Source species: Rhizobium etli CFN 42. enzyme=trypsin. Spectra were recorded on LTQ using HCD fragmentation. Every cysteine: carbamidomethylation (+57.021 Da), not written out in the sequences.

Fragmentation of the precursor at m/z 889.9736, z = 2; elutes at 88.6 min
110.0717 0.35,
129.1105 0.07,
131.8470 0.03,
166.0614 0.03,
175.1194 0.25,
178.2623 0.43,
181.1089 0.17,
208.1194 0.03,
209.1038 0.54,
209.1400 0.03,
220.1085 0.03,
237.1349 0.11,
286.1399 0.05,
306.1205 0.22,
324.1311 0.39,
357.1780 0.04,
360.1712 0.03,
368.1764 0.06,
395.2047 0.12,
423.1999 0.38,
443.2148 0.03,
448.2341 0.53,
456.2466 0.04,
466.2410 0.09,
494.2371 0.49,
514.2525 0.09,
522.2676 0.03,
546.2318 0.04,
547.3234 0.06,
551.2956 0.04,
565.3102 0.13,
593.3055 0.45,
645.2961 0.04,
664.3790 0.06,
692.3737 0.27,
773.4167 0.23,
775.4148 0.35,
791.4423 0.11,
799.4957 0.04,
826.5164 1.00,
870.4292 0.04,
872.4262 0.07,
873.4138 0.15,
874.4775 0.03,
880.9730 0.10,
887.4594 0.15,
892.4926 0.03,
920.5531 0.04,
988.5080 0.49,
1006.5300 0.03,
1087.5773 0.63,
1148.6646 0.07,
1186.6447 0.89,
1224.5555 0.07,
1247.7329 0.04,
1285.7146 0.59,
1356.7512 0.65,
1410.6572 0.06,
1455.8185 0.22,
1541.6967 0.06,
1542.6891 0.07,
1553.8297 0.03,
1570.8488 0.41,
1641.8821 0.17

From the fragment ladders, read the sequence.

The neutral mass is 1777.933 Da for the 2+ precursor at m/z 889.9736.

y series read C-terminus first; origin at water plus a proton (19.018):
y1 175.1194: +156.1016 = R
y? 547.3234: +372.2040 = an unread stretch
y? 773.4167: +226.0933 = perhaps E + P (order unknown)
y? 887.4594: +114.0427 = N
y? 988.5080: +101.0486 = T
y? 1087.5773: +99.0693 = V
y? 1186.6447: +99.0674 = V
y? 1285.7146: +99.0699 = V
y? 1356.7512: +71.0366 = A
y? 1455.8185: +99.0673 = V
y? 1570.8488: +115.0303 = D
y? 1641.8821: +71.0333 = A
From the last y ion to the whole peptide (MH+): 137.06 = H

The b series is read from the N-terminus and starts from a proton (1.007):
b2 209.1038: +208.0965 = perhaps A + H (order unknown)
b3 324.1311: +115.0273 = D
b4 423.1999: +99.0688 = V
b5 494.2371: +71.0372 = A
b6 593.3055: +99.0684 = V
b7 692.3737: +99.0682 = V
b8 791.4423: +99.0686 = V
b9 892.4926: +101.0503 = T
b10 1006.5300: +114.0374 = N

The steps fix HADVAVVVTN{226.0933}{372.2040}R, where a mass stands for residues that they leave open.

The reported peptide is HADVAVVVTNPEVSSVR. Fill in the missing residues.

The gap of 226.0933 is PE, calculated 226.095.
The gap of 372.2040 is VSSV, calculated 372.201.
Calculated mass 1777.932 Da; observed 1777.933 Da.

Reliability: confident
Ion assignments: {"110.07": "immonium H", "175.12": "y1", "181.11": "a2", "209.10": "b2", "286.14": "int ADV", "306.12": "b3-H2O", "324.13": "b3", "357.18": "int ADVA", "395.20": "a4", "423.20": "b4", "466.24": "a5", "494.24": "b5", "547.32": "y5", "565.31": "a6", "593.31": "b6", "664.38": "a7", "692.37": "b7", "773.42": "y7", "791.44": "b8", "870.43": "y8-NH3", "874.48": "b9-H2O", "880.97": "precursor-H2O²⁺", "887.46": "y8", "892.49": "b9", "988.51": "y9", "1006.53": "b10", "1087.58": "y10", "1186.64": "y11", "1285.71": "y12", "1356.75": "y13", "1455.82": "y14", "1553.83": "y15-NH3", "1570.85": "y15", "1641.88": "y16"}